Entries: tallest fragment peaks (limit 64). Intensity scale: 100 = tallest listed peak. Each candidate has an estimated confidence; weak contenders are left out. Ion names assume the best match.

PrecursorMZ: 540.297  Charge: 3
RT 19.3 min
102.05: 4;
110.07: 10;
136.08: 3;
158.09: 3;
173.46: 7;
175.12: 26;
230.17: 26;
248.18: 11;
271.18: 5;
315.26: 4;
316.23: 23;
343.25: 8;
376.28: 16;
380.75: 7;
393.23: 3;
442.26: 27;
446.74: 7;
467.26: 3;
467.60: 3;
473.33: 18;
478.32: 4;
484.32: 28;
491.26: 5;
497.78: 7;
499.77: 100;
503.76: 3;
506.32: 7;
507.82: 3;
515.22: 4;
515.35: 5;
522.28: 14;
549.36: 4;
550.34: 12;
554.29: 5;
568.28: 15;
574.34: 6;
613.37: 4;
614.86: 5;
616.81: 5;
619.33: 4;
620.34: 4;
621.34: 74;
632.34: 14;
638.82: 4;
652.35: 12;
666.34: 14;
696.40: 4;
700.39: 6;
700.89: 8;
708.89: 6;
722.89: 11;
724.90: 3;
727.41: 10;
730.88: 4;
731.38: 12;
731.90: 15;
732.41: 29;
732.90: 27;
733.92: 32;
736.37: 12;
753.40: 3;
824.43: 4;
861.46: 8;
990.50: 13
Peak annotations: 175.12 (y1), 484.32 (y4), 613.37 (y5), 727.41 (y6), 442.26 (y7²⁺), 499.77 (y8²⁺), 638.82 (y10²⁺), 343.25 (b1), 506.32 (b2), 621.34 (b3), 736.37 (b4), 446.74 (b5²⁺), 503.76 (b6²⁺), 568.28 (b7²⁺), 616.81 (b8²⁺), 666.34 (b9²⁺), 722.89 (b10²⁺), 158.09 (y1-NH3), 271.18 (y2-NH3), 491.26 (y8-NH3²⁺), 315.26 (a1), 515.22 (DRNE internal), 102.05 (imm E), 136.08 (imm Y), 230.17 (intact tag)
Top candidate: [TMT6plex]-LYDDRNEPVLR (high, 99%)
Modifications: a TMT 6/10/11-plex tag on the N-terminus; Molecular formula: C68[13C]4H116N19[15N]O22; Calculated monoisotopic mass: 1617.8678 Da; Matched intensity: 52%; Protein match: Mucin-15 (MUC15, Q8N387); Location: 274-284; Taxon: Homo sapiens; Stretches of unproven order: none
Probable second peptide in the scan: [TMT6plex]-YEPIEEVRK[TMT6plex], 3+, precursor 540.99. Ions: 376.28 (y1), 522.28 (b2), 619.33 (b3), 732.41 (b4), 861.46 (b5), 990.50 (b6)

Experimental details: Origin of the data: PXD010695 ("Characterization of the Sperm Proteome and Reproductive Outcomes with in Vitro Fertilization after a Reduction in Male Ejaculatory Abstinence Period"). Derived from Homo sapiens. Conditions of this sample: material: sperm from semen; clinical group: normal. The protease here was trypsin. The instrument was Orbitrap Fusion, and the fragmentation method was HCD.